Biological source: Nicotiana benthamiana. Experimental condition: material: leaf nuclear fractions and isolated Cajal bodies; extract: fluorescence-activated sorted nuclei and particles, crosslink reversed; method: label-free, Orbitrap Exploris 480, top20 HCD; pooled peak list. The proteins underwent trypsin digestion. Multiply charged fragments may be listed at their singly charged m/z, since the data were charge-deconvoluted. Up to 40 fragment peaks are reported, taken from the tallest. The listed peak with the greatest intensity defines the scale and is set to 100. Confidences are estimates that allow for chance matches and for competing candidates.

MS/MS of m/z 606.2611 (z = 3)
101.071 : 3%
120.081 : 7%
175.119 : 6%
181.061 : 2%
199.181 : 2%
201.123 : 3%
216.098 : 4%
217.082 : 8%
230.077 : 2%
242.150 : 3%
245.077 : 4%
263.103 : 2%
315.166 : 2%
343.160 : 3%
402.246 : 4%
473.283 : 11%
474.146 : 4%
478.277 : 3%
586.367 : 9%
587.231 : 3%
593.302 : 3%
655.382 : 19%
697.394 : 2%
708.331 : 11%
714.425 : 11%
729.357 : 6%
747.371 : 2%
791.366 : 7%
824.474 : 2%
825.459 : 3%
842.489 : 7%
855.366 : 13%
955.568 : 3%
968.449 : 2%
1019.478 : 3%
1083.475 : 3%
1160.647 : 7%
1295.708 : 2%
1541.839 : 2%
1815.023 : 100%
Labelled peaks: 175.119: y1, 478.277: y3, 593.302: y4, 708.331: y5, 855.366: y6, 968.449: y7, 1083.475: y8, 245.077: b2, 474.146: b4, 587.231: b5, 791.366: y6-CH4SO, 1019.478: y8-CH4SO, 217.082: a2, 343.160: internal NDL, 120.081: imm F
Rank 1: DENDLFDIM[Oxidation]DDW[Trp->Kynurenin]LR (confidence 90%)
Mods: oxidation on M9 and oxidation to kynurenine on W12
Calculated monoisotopic mass: 1815.7621 Da
Precursor mass error: -0.4 ppm
Explained intensity: 27%
Backbone bonds with an ion: 10 of 13
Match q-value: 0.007